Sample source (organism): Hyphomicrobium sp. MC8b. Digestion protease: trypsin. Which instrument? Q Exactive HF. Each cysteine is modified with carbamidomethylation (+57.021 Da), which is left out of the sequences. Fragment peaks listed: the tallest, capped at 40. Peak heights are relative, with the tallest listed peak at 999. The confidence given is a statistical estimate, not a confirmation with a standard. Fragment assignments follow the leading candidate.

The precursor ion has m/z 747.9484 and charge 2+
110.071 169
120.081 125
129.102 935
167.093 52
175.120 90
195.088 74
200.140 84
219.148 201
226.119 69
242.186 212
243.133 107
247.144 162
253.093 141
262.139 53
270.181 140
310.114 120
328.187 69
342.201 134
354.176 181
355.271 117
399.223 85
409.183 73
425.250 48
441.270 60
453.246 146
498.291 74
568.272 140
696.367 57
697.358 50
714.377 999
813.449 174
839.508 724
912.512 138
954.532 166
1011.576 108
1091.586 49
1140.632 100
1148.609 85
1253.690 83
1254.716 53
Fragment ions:
mz,ion
129.102,y1-H2O
226.119,internal-PGA
242.186,b2
262.139,y2
328.187,internal-EVV
342.201,internal-IEV
354.176,internal-PGAQ
355.271,b3
441.270,internal-IEVV
453.246,internal-PGAQV
568.272,internal-PGAQVD
696.367,y7-H2O
697.358,y7-NH3
714.377,y7
813.449,y8
912.512,y9
1011.576,y10
1140.632,y11
1253.690,y12
Candidates, best first: {"IKIEVVVPGAQVDK": "99%"}
Formula: C68H119N17O20
Order taken from the database: I1-K2, P8-V12, D13-K14